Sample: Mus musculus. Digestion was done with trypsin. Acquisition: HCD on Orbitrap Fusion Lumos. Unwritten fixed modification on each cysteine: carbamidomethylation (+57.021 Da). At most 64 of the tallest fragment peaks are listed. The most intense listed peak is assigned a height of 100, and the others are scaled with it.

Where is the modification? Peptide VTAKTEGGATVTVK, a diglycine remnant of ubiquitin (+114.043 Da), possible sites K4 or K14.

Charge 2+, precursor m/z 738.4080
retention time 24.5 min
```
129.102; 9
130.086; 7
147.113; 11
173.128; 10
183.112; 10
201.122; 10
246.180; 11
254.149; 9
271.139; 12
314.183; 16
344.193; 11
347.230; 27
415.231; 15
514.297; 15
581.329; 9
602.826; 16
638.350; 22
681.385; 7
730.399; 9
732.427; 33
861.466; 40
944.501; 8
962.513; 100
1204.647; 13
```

The site turns out to be K4: VTAK[GG]TEGGATVTVK. A modification at K4 accounts for y(3) at 347.230, y(9) at 861.466 and y(10) at 962.513, whereas one at K14 does not.

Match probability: 0.99
Ions assigned: 129.102 = y(1)-H2O; 130.086 = y(1)-NH3; 147.113 = y(1); 173.128 = a(2); 183.112 = b(2)-H2O; 201.122 = b(2); 246.180 = y(2); 254.149 = b(3)-H2O; 314.183 = int. AK[GG]; 344.193 = int. K[GG]T; 347.230 = y(3); 415.231 = int. TAK[GG]; 514.297 = b(4); 602.826 = y(11)++; 638.350 = y(12)++; 732.427 = y(8); 861.466 = y(9); 944.501 = y(10)-H2O; 962.513 = y(10); 1204.647 = y(11)